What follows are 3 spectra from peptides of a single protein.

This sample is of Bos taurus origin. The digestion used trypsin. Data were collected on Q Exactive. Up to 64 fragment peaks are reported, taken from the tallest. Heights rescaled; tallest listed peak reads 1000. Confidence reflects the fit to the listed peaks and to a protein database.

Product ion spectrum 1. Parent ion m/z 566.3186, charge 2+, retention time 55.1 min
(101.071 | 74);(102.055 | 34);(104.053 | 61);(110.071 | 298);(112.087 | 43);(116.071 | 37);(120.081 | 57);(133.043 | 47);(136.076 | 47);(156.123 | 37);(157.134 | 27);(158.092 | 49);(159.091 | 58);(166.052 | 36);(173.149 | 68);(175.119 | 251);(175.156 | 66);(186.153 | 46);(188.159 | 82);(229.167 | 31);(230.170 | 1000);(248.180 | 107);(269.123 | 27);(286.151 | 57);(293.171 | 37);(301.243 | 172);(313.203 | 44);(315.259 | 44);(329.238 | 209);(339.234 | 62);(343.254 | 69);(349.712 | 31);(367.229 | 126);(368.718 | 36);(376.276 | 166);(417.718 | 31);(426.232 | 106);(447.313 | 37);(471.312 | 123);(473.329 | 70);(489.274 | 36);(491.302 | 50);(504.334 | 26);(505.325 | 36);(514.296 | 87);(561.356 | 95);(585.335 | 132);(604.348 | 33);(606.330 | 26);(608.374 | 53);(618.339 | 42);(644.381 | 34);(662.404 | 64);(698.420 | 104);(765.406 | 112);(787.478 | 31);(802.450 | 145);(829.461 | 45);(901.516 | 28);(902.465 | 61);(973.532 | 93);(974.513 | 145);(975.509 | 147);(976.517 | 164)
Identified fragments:
y1 +R 175.12
y5 618.34
y6 +F 765.41
b1 +[TMT6plex]-H 367.23
b2 +F 514.30
b3 +A 585.34
b4 +L 698.42
b4++ 349.71
b5 +M 829.46
y1-NH3 158.09
y2-NH3 286.15
a1 339.23
imm. Q 101.07
imm. M 104.05
imm. H 110.07
imm. R-NH3 112.09
imm. F 120.08
cleaved tag 230.17
First choice: [TMT6plex]-HFALMQR, probability 0.99

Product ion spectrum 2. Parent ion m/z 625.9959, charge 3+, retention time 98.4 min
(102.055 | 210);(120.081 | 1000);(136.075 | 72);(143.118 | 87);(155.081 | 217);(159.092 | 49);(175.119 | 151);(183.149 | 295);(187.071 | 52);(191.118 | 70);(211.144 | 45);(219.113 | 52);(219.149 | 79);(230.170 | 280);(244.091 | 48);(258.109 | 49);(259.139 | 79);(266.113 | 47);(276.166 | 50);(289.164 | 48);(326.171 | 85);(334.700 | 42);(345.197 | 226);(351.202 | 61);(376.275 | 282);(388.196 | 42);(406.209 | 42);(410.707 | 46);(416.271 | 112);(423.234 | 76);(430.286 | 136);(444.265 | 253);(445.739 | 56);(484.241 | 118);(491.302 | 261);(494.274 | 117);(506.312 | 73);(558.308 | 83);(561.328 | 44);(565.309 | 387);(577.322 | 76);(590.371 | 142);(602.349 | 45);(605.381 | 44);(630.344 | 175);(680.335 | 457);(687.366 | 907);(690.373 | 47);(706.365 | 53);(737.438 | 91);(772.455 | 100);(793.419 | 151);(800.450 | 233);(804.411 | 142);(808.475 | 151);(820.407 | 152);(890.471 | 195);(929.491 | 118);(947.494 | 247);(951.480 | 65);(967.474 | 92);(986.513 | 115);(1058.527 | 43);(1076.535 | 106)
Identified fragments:
y1 +R 175.12
y2 +T 276.17
y3 +F 423.23
y4 +A 494.27
y5 +A 565.31
y6 +D 680.34
y7 +I 793.42
y8 +P 890.47
y8++ 445.74
y9 +G 947.49
y10 +E 1076.54
b1 +[TMT6plex]-D 345.20
b2 +V 444.27
b3 +W 630.34
b4 +G 687.37
b5 +I 800.45
b6 +E 929.49
b7 +G 986.51
y2-NH3 259.14
y3-NH3 406.21
y10-H2O 1058.53
a2 416.27
a3 602.35
a5 772.46
internal-GP 155.08
internal-PI-CO 183.15
internal-EG 187.07
internal-AF-CO 191.12
internal-PI 211.14
internal-AF 219.11
internal-DAA 258.11
internal-PID 326.17
imm. E 102.06
imm. F 120.08
imm. W 159.09
cleaved tag 230.17
First choice: [TMT6plex]-DVWGIEGPIDAAFTR, probability 0.99
Looks chimeric with: [TMT6plex]-TVM[Oxidation]ENFVAFVDK[TMT6plex], charge 3, m/z 625.34; its peaks: y1 376.28, b2 430.29, y2 491.30, b3 577.32, y3 590.37, b4 706.37, y4 737.44, y5 808.48, b5 820.41, b6 967.47

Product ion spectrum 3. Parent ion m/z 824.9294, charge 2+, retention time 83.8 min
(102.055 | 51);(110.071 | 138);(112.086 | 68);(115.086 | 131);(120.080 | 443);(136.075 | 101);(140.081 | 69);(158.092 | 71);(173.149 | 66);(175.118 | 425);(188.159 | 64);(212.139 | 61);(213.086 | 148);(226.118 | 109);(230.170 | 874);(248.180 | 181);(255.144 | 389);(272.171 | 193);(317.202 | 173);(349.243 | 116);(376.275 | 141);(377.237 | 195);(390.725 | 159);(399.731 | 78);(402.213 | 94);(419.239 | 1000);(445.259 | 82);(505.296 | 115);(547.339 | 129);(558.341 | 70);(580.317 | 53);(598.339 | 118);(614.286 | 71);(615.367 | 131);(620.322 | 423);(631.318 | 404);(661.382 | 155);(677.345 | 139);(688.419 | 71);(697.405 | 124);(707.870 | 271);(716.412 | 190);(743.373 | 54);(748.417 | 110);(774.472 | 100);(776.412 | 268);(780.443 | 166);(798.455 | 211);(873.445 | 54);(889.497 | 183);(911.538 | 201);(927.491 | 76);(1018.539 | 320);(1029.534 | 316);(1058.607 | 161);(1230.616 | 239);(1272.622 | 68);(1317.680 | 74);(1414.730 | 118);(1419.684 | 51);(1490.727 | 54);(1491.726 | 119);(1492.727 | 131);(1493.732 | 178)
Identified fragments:
y1 +R 175.12
y2 +P 272.17
y3 +F 419.24
y5 +PD 631.32
y7 +LE 873.45
y9 +GV 1029.53
y11 +QD 1272.62
b1 +[TMT6plex]-F 377.24
b2 +Q 505.30
b3 +D 620.32
b4 +G 677.35
b5 +V 776.41
b6 +L 889.50
b7 +E 1018.54
b9 +PD 1230.62
y1-NH3 158.09
y2-NH3 255.14
y3-NH3 402.21
y5-NH3 614.29
a1 349.24
a5 748.42
internal-PD 213.09
imm. E 102.06
imm. R-NH3 112.09
imm. F 120.08
cleaved tag 230.17
First choice: [TMT6plex]-FQDGVLEPDFPR, probability 0.99
Looks chimeric with: [TMT6plex]-SPPSVTLFPPSTEELNGNK[TMT6plex], charge 3, m/z 824.78; its peaks: y1 376.28, y3 547.34, b4 598.34, y4 661.38, b5 697.41, b6 798.46, b7 911.54, b8 1058.61, y10 1317.68, y11 1414.73

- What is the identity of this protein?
  Vitronectin (VTN, Q3ZBS7).

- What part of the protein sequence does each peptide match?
  DVWGIEGPIDAAFTR (194-208), FQDGVLEPDFPR (226-237), HFALMQR (300-306).

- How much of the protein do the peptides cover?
  The sequence coverage is 34 of 476 residues, equal to 7%.